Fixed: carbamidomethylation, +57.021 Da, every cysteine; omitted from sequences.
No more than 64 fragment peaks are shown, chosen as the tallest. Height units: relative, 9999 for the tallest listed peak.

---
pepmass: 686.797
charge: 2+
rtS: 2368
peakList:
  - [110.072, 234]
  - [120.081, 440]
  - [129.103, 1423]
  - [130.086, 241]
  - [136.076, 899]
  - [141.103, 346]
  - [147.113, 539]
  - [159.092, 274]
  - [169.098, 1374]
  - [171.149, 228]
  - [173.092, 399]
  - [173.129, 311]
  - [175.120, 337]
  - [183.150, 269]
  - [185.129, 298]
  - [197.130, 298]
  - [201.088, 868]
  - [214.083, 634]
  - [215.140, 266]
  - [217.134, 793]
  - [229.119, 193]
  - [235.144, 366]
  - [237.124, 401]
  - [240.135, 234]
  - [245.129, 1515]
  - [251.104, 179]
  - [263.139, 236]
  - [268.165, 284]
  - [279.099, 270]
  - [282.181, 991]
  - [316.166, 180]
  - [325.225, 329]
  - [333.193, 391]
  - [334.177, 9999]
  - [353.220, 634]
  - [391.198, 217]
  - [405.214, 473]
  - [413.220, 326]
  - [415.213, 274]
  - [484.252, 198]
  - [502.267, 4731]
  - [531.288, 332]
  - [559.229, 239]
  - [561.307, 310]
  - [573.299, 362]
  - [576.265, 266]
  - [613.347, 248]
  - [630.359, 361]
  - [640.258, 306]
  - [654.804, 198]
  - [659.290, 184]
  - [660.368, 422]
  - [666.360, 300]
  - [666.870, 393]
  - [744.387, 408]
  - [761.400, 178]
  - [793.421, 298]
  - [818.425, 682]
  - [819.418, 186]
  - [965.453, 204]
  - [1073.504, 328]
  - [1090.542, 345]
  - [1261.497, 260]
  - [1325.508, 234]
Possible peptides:
1) YDEM(ox)GMVDAVAR (confidence 0.90)
PTMs: oxidation on M4
Monoisotopic mass: 1371.5799 Da
Explained intensity: 9%
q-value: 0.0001
Taxon: Danio rerio
Assignments: immonium Y = 136.08 | y1 = 175.12 | a2 = 251.10 | b2 = 279.10 | y5 = 531.29 | y6 = 630.36 | precursor-64^2 = 654.80 | y7 = 761.40 | y8 = 818.43 | y9 = 965.45

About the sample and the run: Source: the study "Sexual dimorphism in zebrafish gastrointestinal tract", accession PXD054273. This one is from Danio rerio. The sample: material: gastrointestinal tract. The enzyme used for digestion was trypsin. Instrument: Q Exactive HF; fragmentation: HCD.